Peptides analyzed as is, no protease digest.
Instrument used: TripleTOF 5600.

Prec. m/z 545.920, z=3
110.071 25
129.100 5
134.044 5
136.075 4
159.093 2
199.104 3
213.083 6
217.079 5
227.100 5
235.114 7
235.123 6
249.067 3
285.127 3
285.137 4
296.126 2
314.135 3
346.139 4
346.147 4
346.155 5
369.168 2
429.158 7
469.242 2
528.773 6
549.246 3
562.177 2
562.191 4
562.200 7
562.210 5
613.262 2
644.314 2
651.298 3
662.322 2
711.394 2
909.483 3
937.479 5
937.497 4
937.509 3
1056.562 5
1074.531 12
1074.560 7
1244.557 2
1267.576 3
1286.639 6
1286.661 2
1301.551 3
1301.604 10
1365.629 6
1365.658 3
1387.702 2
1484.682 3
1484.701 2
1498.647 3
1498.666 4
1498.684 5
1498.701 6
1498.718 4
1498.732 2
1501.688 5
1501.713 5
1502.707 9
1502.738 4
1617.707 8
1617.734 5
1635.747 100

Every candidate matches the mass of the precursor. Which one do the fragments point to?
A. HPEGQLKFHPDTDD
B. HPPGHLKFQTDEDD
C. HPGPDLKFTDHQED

Choice A, HPEGQLKFHPDTDD. Totals of matched b and y ions: 13 for A, 6 for B and 4 for C.

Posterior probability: 99%
Interpreted peaks:
y1+	134.044
y2+	249.067
y5+	562.200
y13+	1498.684
b2+	235.123
b5+	549.246
b6+	662.322
b8+	937.497
b8++	469.242
b9+	1074.560
b11+	1286.639
b12+	1387.702
b13+	1502.707
b3-H2O+	346.147
b6-H2O+	644.314
b9-H2O++	528.773
b13-H2O+	1484.701
p+	1635.747
PDT-H2O internal	296.126
PDT internal	314.135
Imm-H	110.071